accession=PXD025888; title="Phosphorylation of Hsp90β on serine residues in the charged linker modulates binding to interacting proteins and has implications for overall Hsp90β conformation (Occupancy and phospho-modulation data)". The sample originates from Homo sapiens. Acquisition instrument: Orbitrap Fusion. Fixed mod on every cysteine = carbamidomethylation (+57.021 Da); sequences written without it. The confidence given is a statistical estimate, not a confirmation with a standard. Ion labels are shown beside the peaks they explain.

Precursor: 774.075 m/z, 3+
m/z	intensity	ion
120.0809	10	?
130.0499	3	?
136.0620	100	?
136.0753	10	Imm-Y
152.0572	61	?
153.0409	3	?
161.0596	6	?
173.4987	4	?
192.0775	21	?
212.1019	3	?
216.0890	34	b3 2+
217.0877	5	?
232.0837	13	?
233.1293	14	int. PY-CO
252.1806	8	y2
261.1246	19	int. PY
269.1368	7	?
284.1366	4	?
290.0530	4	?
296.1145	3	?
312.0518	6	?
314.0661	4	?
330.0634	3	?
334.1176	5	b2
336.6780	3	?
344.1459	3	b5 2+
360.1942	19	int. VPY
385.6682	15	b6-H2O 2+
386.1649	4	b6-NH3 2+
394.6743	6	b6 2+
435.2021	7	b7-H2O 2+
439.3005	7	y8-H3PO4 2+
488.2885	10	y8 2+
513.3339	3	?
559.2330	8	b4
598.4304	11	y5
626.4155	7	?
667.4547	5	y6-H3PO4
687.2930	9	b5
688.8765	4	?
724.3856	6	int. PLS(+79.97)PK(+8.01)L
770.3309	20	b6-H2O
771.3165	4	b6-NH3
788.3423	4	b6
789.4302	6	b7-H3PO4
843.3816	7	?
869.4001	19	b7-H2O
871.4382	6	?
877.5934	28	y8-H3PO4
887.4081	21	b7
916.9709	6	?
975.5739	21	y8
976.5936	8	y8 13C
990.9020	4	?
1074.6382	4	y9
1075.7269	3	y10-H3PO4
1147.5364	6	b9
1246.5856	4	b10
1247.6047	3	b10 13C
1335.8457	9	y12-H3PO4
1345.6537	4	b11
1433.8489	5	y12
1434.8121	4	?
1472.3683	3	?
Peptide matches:
1) R(+10.01)S(+79.97)PQQTVPYVVPLS(+79.97)PK(+8.01)LPK(+8.01), probability 99%
PTMs: a heavy SILAC label on R1, phosphorylation on S2, phosphorylation on S14, a heavy SILAC label on K16 and a heavy SILAC label on K19
Formula: C81[13C]18H166N18[15N]8O32P2
Explained intensity: 54%
Species: Homo sapiens
Neutral mass: 2319.203 Da